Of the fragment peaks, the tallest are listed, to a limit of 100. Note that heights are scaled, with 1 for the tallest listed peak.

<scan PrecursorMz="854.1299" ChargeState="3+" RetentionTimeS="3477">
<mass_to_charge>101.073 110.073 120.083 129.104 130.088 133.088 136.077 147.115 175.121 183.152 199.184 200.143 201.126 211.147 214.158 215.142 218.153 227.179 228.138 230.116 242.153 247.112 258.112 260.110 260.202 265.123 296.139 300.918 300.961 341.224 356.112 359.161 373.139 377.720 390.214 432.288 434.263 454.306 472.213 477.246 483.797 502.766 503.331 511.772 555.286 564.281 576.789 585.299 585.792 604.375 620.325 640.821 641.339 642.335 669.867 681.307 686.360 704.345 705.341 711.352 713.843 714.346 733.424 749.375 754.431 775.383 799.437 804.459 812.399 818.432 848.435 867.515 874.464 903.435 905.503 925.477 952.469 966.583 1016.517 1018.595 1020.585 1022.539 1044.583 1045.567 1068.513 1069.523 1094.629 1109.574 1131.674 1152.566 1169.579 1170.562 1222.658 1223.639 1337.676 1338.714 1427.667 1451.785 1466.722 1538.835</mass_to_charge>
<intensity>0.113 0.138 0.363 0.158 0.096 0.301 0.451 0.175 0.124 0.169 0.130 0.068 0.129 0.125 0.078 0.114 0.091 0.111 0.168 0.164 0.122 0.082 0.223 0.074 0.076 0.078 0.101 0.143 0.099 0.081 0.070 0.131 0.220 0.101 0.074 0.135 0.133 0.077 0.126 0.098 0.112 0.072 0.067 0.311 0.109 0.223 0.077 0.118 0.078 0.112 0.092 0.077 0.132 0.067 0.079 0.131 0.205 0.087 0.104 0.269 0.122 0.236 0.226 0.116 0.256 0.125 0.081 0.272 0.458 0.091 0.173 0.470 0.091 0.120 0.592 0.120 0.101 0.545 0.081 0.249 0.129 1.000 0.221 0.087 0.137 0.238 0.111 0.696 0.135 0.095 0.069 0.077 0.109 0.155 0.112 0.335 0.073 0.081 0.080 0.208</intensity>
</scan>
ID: DRLQQLLVQEDISPLTFSSQSR (0.99)
Modifications: none
Chemical formula: C110H182N32O38
Mass error: +15.1 ppm
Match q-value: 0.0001
Protein match: Na+/H+ antiporter (C122C_0516, A0A9Q3SZR2)
Position in protein: 511-532
Observed mass: 2559.368 Da
Ion assignments: 101.073: Q immonium; 120.083: F immonium; 175.121: y1; 183.152: int PL-CO; 199.184: int LL-CO; 200.143: int VQ-CO; 201.126: int IS; 211.147: int PL; 214.158: int LQ-CO; 215.142: int LT; 227.179: int LL; 228.138: int VQ; 230.116: int QE-CO; 242.153: int LQ; 258.112: int QE; 341.224: int LVQ; 373.139: int QED; 377.720: b6++; 390.214: y3; 434.263: b7++; 454.306: int QLLV; 472.213: int VQED; 477.246: y4; 483.797: b8++; 502.766: y9-H2O++; 511.772: y9++; 555.286: y10++; 564.281: y5; 641.339: b5; 669.867: b11++; 711.352: y6; 754.431: b6; 812.399: y7; 867.515: b7; 925.477: y8; 966.583: b8; 1022.539: y9; 1094.629: b9; 1109.574: y10; 1222.658: y11; 1337.676: y12; 1338.714: b11; 1451.785: b12; 1466.722: y13; 1538.835: b13

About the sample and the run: Experimental condition: material: bacterial cells; medium: meat simulation medium; time: exponential growth phase. Peptides were produced with trypsin as the protease. Fragmentation was carried out by HCD, with Q Exactive HF-X as the instrument.